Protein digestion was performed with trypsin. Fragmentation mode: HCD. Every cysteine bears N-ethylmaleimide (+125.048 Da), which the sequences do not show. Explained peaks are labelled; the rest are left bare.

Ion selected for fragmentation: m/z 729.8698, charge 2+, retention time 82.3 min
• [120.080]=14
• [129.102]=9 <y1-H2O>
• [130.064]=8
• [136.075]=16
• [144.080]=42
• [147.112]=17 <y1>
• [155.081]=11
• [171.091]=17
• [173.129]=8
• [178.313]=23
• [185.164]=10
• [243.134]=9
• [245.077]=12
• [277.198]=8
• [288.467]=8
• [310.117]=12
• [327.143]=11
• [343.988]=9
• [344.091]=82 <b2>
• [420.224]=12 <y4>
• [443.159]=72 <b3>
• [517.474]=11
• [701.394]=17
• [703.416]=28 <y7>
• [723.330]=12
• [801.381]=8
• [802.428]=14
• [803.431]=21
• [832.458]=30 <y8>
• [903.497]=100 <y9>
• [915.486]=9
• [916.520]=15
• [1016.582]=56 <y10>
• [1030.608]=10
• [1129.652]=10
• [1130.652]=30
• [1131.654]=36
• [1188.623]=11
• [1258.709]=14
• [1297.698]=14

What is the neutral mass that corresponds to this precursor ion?
1457.725 Da, calculated as (m/z − 1.00728) × 2.

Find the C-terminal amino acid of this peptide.
Lysine, written K.

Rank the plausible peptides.
CDVIAEGIIMAAK - secure, 99%

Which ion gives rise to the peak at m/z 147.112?
m/z 147.112 is y1: the last residue (K), charge 1+.

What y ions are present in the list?
y1, y4, y7, y8, y9 and y10.

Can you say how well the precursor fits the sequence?
Computed m/z 729.8702, giving -0.5 ppm error.